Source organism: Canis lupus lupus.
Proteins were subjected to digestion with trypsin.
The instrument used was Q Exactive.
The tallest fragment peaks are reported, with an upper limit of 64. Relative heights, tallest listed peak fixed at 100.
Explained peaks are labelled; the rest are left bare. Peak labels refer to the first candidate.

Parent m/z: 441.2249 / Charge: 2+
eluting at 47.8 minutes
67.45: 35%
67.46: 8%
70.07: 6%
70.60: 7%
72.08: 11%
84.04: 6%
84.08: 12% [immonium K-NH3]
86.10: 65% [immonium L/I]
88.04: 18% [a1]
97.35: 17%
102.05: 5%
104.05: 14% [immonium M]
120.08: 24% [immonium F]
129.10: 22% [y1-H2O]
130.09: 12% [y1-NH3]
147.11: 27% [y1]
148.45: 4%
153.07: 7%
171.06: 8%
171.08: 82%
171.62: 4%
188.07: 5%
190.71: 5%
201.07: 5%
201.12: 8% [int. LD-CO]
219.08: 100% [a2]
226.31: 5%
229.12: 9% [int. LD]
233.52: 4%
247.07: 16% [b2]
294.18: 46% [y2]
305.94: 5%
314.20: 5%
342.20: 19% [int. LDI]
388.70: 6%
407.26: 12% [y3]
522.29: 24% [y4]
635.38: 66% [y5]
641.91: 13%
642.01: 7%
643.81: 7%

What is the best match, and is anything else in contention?
DMLDIFK
Assignment confidence: high, 99%

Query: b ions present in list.
b2.